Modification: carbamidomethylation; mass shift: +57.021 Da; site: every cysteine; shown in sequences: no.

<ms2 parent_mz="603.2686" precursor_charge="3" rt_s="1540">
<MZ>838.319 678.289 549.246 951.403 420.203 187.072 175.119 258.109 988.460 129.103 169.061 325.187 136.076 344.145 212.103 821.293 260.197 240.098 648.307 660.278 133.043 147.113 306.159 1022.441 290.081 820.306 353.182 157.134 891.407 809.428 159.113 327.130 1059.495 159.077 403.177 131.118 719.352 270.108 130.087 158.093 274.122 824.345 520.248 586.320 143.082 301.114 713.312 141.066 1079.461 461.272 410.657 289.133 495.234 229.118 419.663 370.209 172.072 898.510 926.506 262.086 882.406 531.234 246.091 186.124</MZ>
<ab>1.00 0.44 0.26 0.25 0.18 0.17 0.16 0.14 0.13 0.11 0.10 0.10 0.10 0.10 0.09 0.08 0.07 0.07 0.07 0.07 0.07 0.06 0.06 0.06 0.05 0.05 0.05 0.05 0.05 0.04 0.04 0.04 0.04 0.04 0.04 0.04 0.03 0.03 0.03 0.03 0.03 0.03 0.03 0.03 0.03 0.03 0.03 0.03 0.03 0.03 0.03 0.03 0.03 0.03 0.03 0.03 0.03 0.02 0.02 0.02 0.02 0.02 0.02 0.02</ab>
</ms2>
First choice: VSMNGEMAPGDEEGKEK
Certainty: 0.90
Modified residues: none | Molecular formula: C72H118N20O30S2 | Calculated mass: 1806.7764 Da | Precursor error: +4.2 ppm | Share of listed intensity explained: 10% | Bond coverage: 6 of 16 | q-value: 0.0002 | From protein: LIM and calponin homology domains-containing protein 1 (Limch1, Q3UH68)
Matched peaks: y1 147.113 | y4 461.272 | y6 719.352 | y8 891.407 | y9 988.460 | y10 1059.495 | y1-18 129.103 | y1-17 130.087 | a2 159.113
Likely interfering peptide: VRPASSAASVYAGAGGSGSR, 3+, precursor 603.31. Ions: y1 175.119 | y6 520.248 | y8 648.307 | y10 882.406 | b10 926.506

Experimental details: The biological material was derived from Mus musculus. Conditions of this sample: strain: C57BL/6J; material: isolated lung alveolar type 2 cells; genotype: Sftpc I73T knock-in with Emc3 deletion in AT2 cells (I73T/CreERT;Emc3 flox/flox). Digestion of the proteins employed trypsin. Fragment spectra were generated by HCD and measured on Q Exactive HF.